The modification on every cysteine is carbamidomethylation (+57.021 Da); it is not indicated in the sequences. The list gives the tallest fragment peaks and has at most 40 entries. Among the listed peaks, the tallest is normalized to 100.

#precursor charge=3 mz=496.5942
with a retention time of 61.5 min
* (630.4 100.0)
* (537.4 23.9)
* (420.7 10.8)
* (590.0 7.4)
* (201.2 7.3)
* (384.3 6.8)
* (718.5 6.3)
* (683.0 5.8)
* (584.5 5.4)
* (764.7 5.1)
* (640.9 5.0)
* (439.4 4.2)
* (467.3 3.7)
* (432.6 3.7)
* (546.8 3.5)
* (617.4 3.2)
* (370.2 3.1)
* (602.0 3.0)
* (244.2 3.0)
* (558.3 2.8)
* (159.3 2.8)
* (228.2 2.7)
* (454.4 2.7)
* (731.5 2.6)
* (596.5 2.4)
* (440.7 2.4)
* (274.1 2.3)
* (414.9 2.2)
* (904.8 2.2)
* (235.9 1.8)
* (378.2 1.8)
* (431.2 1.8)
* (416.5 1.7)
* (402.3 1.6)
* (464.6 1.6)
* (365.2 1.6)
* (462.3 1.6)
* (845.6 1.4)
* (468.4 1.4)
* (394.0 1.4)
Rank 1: SQAQSGAEVGGGKRR (weak)
Neutral mass: 1486.761 Da
Peak labels: 630.4 (y6); 537.4 (y11(2+)); 420.7 (b9-H2O(2+) or y8-H2O(2+))

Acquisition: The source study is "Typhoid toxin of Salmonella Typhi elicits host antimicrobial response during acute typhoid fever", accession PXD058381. The sample was prepared from Homo sapiens. Plasma immunodepleted of 14 abundant proteins (MARS-14), acetone precipitated, S-Trap trypsin digestion; nanoLC (125 min gradient, C18) on Orbitrap Elite, label-free quantification with MaxQuant. Digestion of the proteins employed trypsin. Peptides were fragmented with CID and the spectra were recorded on LTQ Orbitrap Elite. Fragment m/z values are accurate only to about 0.5.